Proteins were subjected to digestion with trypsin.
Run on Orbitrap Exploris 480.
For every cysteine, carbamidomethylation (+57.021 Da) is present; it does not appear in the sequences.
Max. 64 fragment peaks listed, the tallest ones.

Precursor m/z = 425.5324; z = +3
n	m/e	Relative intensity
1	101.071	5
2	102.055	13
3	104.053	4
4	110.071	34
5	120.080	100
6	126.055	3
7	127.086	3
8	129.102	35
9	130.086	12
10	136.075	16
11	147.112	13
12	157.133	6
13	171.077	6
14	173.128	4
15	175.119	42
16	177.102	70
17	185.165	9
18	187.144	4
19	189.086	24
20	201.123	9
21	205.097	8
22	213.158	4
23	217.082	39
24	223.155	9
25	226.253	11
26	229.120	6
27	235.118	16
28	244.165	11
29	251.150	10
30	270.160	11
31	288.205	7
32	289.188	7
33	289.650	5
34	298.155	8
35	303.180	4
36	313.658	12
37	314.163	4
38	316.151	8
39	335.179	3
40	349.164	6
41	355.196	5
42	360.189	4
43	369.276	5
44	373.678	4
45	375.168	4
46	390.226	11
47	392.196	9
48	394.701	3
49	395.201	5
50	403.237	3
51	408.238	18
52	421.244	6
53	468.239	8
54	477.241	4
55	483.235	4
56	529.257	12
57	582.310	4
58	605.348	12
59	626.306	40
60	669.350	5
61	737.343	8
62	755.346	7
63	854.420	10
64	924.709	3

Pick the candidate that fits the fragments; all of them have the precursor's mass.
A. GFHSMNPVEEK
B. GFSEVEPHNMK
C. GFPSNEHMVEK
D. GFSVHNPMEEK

B, which is GFSEVEPHNMK.

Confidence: 99%
What each peak is:
- 102.055: imm(E)
- 104.053: imm(M)
- 110.071: imm(H)
- 120.080: imm(F)
- 129.102: y1-H2O
- 130.086: y1-NH3
- 147.112: y1
- 177.102: a2
- 189.086: int SE-CO
- 201.123: int EV-CO
- 205.097: b2
- 217.082: int SE
- 229.120: int EV
- 235.118: int PH
- 313.658: y5++
- 316.151: int SEV
- 349.164: int PHN
- 375.168: y3-NH3
- 392.196: y3
- 483.235: y8-H2O++
- 529.257: y4
- 626.306: y5
- 737.343: y6-H2O
- 755.346: y6
- 854.420: y7